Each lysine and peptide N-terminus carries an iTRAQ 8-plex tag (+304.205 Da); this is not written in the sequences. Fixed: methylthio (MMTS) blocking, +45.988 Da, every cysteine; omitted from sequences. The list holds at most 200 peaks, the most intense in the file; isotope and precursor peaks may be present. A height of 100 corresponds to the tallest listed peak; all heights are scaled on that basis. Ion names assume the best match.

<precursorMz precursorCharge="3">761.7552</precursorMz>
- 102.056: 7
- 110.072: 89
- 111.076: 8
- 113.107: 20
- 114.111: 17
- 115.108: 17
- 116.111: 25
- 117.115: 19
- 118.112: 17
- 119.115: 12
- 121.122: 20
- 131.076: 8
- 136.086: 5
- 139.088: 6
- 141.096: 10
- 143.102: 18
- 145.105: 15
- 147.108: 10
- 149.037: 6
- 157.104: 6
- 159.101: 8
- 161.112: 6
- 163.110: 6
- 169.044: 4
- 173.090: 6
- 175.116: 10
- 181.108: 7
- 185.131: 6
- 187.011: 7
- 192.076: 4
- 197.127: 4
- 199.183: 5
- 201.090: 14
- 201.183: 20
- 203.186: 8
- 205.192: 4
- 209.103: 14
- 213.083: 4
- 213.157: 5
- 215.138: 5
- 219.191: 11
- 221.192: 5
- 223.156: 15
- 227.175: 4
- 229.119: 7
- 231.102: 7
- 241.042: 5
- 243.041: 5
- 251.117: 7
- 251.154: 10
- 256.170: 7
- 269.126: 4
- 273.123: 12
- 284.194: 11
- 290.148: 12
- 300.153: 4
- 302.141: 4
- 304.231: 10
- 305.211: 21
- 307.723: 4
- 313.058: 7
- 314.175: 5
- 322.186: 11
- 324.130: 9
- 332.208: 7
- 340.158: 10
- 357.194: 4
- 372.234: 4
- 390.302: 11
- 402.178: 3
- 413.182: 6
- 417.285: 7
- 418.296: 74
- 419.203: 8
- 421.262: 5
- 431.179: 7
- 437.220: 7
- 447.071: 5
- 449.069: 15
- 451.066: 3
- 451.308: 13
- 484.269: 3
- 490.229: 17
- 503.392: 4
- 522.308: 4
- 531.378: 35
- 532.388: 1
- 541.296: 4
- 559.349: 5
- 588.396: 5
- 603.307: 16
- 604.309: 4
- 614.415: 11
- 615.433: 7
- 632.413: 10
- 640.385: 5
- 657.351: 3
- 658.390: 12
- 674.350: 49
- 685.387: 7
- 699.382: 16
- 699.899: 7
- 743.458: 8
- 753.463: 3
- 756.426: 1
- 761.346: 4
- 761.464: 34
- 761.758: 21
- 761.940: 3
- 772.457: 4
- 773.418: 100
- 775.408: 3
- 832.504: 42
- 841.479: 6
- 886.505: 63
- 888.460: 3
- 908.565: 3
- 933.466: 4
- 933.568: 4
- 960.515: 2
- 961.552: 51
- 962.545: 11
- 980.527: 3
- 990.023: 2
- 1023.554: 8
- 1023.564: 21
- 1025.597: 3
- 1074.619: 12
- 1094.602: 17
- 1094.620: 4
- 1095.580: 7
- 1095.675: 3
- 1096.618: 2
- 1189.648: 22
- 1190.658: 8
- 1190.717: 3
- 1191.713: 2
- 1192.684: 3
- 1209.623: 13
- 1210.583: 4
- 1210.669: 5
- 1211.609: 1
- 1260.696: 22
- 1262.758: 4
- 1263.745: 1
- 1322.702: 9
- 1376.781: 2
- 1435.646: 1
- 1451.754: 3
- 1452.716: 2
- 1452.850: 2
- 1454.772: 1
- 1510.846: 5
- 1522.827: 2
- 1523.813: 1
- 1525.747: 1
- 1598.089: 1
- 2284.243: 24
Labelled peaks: 102.056 imm. E, 110.072 imm. H, 111.076 imm. H isotope, 113.107 reporter ion, 114.111 reporter ion, 115.108 reporter ion, 116.111 reporter ion, 117.115 reporter ion, 118.112 reporter ion, 119.115 reporter ion, 121.122 reporter ion, 181.108 int(AH-CO), 197.127 int(LT-H2O), 201.090 y(3)-H2O++, 209.103 int(AH), 215.138 int(LT), 229.119 int(ID), 273.123 y(2)-NH3, 290.148 y(2), 300.153 int(IDA), 305.211 whole tag, 322.186 int(AHL), 324.130 int(DAH), 390.302 a(1), 418.296 b(1), 431.179 int(TEAE), 490.229 y(4), 503.392 a(2), 531.378 b(2), 603.307 y(5), 604.309 y(5) isotope, 614.415 b(3)-H2O, 674.350 y(6), 699.382 b(10)++, 743.458 b(4)-H2O, 761.758 parent+++, 773.418 y(7), 832.504 b(5), 886.505 y(8), 933.466 y(17)++, 961.552 b(6), 1023.554 y(9), 1074.619 b(7), 1094.602 y(10), 1189.648 b(8), 1190.658 b(8) isotope, 1209.623 y(11), 1260.696 b(9), 1322.702 y(12), 1451.754 y(13), 1510.846 b(11)
Candidate sequences: {"ILTEAEIDAHLVALAERD": 0.99}
Modified residues: only the fixed ones; Formula: C93[13C]7H167N26[15N]O33; Calculated mass: 2282.2425 Da; Precursor neutral mass: 2282.244 Da

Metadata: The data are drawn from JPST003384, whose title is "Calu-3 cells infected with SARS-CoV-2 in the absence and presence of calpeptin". Sample origin: Homo sapiens. Recorded for this sample: strain: Calu-3; material: cells. The digest was prepared with trypsin. Acquired on TripleTOF 5600.